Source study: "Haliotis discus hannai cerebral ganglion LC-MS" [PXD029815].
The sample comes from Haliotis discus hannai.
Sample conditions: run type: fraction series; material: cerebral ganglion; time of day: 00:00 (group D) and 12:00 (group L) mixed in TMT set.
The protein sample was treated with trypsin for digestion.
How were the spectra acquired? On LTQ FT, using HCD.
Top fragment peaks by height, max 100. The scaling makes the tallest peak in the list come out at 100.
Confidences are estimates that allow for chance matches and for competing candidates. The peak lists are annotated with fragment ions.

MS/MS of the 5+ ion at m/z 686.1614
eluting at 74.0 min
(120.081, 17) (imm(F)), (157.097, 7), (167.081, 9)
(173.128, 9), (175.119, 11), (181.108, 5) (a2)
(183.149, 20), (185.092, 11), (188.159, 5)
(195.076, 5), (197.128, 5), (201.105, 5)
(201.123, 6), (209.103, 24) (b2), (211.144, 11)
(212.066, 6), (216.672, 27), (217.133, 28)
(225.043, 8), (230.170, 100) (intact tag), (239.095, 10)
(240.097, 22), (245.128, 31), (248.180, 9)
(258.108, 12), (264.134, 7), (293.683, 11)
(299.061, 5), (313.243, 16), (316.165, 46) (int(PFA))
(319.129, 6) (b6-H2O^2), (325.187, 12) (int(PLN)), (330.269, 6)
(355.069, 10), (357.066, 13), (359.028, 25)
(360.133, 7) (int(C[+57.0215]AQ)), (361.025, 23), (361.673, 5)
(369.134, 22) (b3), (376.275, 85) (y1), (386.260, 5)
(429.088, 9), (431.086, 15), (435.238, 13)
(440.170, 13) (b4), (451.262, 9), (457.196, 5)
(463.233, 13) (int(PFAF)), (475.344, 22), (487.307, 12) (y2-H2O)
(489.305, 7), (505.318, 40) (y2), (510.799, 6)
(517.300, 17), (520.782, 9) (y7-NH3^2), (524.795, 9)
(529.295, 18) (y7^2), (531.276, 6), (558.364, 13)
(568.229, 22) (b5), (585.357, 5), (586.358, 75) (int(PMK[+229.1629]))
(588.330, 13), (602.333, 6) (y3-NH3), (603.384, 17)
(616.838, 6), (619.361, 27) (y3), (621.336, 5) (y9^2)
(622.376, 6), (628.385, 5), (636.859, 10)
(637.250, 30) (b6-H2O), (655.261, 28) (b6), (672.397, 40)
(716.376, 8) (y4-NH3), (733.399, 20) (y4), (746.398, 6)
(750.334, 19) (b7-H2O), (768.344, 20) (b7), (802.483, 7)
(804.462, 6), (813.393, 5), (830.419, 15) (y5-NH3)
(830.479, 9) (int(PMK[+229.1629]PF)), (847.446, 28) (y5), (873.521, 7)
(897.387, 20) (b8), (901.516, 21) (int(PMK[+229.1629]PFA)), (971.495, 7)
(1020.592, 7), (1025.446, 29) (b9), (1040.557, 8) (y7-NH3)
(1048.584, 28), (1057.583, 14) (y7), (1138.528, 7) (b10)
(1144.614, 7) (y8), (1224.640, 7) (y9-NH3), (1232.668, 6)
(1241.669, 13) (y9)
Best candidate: AHC[+57.0215]AQSIEQLPMK[+229.1629]PFAFPSPLNNNEK[+229.1629]
Reliability: secure
Chemical formula: C147[13C]8H242N38[15N]2O43S2; Calculated mass: 3425.7630 Da; Precursor mass error: +2.2 ppm; Share of listed intensity explained: 55%; Cleavages seen: 17 of 25; Protein match: Hemocyanin type 1 (A0A7R6RYX0); Order not fixed by the main ion series: A1-H2, P11-F17, P20-L21